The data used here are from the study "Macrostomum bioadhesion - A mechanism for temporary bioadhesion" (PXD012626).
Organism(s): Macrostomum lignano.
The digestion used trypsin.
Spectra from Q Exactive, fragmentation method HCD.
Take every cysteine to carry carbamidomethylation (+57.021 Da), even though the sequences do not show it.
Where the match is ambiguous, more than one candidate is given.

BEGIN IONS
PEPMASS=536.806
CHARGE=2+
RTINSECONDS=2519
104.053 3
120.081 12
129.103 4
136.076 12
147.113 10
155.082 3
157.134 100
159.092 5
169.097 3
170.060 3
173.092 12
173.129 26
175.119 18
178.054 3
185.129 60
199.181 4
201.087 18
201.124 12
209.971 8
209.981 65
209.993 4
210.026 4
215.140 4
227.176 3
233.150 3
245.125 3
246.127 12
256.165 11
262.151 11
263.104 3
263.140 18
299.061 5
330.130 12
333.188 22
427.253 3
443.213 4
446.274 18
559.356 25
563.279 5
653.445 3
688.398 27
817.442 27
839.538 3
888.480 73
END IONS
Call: ALAEELLASR, very strong
PTMs: none
Calculated monoisotopic mass: 1071.5924 Da
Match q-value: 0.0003
Peak identities:
a2 157.134
int AE-CO 173.092
y1 175.119
b2 185.129
int LL-CO 199.181
int AE 201.087
int LL 227.176
y2-NH3 245.125
b3 256.165
y2 262.151
int AEE 330.130
y3 333.188
int ELLA 427.253
int LAEE 443.213
y4 446.274
y5 559.356
y6 688.398
y7 817.442
y8 888.480